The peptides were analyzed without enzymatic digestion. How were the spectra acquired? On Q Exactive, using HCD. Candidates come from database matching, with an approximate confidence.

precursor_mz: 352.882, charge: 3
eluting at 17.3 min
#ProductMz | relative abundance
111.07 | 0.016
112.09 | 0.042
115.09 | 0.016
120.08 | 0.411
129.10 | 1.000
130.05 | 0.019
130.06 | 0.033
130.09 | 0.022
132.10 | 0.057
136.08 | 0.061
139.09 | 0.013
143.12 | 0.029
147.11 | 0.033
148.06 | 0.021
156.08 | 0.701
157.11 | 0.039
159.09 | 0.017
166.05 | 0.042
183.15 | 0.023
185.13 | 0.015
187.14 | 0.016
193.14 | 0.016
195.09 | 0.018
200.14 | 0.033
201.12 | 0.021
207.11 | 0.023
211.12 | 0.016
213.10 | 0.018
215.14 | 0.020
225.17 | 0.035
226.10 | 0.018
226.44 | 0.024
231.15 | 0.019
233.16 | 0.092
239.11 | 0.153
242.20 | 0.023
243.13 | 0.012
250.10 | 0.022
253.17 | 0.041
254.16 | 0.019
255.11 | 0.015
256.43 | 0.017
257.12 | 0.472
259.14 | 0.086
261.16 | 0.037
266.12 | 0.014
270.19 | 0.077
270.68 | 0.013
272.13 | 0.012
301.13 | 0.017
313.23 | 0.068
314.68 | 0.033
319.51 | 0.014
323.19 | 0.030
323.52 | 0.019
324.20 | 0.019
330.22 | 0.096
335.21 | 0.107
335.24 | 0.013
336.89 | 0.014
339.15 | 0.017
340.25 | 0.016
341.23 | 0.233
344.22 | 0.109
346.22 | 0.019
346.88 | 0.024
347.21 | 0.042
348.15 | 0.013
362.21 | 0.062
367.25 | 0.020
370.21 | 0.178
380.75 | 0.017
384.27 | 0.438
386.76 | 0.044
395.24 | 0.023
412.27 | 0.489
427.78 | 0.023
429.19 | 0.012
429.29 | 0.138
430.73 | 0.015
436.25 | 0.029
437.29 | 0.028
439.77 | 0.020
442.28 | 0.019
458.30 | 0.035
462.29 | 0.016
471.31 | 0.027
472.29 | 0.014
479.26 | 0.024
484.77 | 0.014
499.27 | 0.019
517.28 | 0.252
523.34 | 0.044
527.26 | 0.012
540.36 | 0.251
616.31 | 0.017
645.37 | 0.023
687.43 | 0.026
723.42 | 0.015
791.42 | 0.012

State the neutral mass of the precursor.
Taking the proton mass 1.00728 off the m/z and then multiplying by 3 gives 1055.624 Da.

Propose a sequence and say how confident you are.
RIAAKFITH
Posterior probability: 0.99
Other candidates: none found

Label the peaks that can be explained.
112.09 -> immonium R-NH3; 120.08 -> immonium F; 156.08 -> y1; 185.13 -> int IA; 187.14 -> int IT-CO; 200.14 -> int AK; 215.14 -> int IT; 233.16 -> int FI-CO; 239.11 -> y2-H2O; 242.20 -> a2; 253.17 -> b2-NH3; 257.12 -> y2; 259.14 -> y4(2+); 261.16 -> int FI; 270.19 -> b2; 270.68 -> b5(2+); 313.23 -> a3; 314.68 -> y5-NH3(2+); 323.19 -> y5(2+); 324.20 -> b3-NH3; 335.21 -> b6-H2O(2+); 341.23 -> b3; 344.22 -> b6(2+); 346.88 -> prec-H2O(3+); 347.21 -> prec-NH3(3+); 370.21 -> y3; 384.27 -> a4; 395.24 -> b4-NH3; 412.27 -> b4; 442.28 -> b8-H2O(2+); 499.27 -> y4-H2O; 517.28 -> y4; 523.34 -> b5-NH3; 540.36 -> b5; 645.37 -> y5; 687.43 -> b6

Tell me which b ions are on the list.
b2, b3, b4, b5 and b6.

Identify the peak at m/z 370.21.
The annotation at m/z 370.21 is y3, which stands for the last 3 residues (ITH), charge 1+.

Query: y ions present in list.
y1, y2, y3, y4 and y5.

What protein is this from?
F-actin-capping protein subunit alpha-1 (CAPZA1, P52907), residues 15 to 23.